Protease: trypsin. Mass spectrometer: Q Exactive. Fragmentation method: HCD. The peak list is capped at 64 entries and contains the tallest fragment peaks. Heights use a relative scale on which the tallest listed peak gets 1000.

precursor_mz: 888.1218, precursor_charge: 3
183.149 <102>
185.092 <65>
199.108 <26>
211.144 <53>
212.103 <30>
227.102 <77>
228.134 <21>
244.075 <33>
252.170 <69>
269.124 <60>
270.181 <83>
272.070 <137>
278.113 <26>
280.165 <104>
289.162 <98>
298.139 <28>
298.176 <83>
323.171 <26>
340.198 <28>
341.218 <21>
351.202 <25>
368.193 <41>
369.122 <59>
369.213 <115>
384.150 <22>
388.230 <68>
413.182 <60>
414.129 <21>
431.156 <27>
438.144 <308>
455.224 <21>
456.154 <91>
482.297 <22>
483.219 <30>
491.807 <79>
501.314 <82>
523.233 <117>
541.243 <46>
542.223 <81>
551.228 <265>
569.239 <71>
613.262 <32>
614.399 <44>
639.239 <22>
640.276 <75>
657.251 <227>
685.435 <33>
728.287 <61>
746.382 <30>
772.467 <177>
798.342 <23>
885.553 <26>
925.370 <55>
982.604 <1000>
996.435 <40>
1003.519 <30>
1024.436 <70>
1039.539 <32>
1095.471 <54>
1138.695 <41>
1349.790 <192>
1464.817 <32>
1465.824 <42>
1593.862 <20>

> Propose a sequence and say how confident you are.
* QC[Carbamidomethyl]PSIAPEWEDPNGVPISAILVGGR - near certain

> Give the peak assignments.
183.149,internal PI-CO
185.092,internal PS
199.108,internal PE-CO
211.144,internal PI
212.103,internal PN
227.102,internal PE
269.124,internal PNG
270.181,internal LVG
272.070,b(2)-NH3
280.165,internal PSI-H2O
289.162,y(3)
298.139,internal APE
298.176,internal PSI
368.193,internal PNGV
369.122,b(3)-NH3
369.213,internal PSIA
384.150,internal DPNG
388.230,y(4)
413.182,internal PEW
431.156,internal WED
456.154,b(4)-NH3
482.297,internal PISAI
491.807,y(10)²⁺
501.314,y(5)
542.223,internal PEWE
569.239,b(5)-NH3
614.399,y(6)
640.276,b(6)-NH3
657.251,internal PEWED
685.435,y(7)
772.467,y(8)
885.553,y(9)
982.604,y(10)
1003.519,y(19)²⁺
1138.695,y(12)
1349.790,y(14)
1464.817,y(15)
1465.824,y(15) 13C
1593.862,y(16)